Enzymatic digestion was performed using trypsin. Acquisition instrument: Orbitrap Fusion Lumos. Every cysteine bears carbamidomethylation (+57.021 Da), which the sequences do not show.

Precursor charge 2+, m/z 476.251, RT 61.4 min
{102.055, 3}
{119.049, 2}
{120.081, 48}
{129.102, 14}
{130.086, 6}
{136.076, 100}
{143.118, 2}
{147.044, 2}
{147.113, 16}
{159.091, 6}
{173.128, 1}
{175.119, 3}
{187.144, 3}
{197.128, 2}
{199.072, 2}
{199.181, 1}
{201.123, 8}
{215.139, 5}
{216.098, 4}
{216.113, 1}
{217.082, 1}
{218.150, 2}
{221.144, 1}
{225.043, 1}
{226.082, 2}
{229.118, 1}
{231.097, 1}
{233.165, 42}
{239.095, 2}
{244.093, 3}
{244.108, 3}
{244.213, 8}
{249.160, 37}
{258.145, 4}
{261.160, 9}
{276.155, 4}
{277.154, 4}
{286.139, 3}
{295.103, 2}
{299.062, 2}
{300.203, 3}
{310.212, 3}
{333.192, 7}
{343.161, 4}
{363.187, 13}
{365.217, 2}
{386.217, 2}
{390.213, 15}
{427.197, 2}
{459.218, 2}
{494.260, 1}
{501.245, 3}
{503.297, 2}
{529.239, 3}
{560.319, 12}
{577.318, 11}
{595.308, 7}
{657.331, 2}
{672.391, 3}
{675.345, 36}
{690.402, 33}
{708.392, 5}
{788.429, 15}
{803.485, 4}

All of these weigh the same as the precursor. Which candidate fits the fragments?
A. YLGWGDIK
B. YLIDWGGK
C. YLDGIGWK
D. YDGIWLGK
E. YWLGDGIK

C
Match counts for b and y ions: 4 for A, 5 for B, 8 for C, 3 for D and 2 for E.

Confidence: 99%
Fragment ions: 147.113 = y1, 333.192 = y2, 390.213 = y3, 503.297 = y4, 560.319 = y5, 675.345 = y6, 788.429 = y7, 277.154 = b2, 129.102 = y1-H2O, 130.086 = y1-NH3, 657.331 = y6-H2O, 249.160 = a2, 201.123 = int LD-CO, 216.113 = int GW-CO, 229.118 = int LD, 244.108 = int GW, 286.139 = int LDG, 343.161 = int DGIG, 136.076 = imm. Y, 159.091 = imm. W